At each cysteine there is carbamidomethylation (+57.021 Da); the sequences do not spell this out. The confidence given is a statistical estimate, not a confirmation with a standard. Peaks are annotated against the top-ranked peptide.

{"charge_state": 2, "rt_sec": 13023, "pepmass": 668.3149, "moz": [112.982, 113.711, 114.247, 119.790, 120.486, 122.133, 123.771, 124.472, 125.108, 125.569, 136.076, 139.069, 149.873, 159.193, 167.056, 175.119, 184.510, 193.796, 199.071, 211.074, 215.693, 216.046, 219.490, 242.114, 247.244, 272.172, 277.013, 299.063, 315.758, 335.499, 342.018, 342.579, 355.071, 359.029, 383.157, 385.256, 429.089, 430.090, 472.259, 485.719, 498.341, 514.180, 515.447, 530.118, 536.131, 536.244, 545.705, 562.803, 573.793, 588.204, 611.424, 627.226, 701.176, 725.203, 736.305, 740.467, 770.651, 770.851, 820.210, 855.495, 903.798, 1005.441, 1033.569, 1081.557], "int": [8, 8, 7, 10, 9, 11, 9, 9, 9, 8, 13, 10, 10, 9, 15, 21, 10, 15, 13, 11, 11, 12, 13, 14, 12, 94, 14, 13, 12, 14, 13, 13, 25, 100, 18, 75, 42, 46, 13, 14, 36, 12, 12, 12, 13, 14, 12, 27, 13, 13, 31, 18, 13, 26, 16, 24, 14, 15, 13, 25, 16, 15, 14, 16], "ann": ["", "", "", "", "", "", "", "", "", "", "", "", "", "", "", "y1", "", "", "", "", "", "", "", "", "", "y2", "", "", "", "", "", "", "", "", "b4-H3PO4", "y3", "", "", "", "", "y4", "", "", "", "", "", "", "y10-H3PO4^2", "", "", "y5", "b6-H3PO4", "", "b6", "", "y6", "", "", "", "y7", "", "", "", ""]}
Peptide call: [Acetyl]-AAS[Phospho]EDELLLPR 99%
Molecular formula: C54H91N14O23P
Calculated monoisotopic mass: 1334.6119 Da
Organism: Mus musculus
Measured neutral mass: 1334.615 Da
Stretches of unproven order: A1-E4

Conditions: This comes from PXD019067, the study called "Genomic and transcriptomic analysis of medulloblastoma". Sample origin: Mus musculus. Sample details: material: cerebellar neural progenitor cells (primary culture); extract: phosphopeptides. The sample was digested using trypsin. These spectra were measured on LTQ Orbitrap Elite.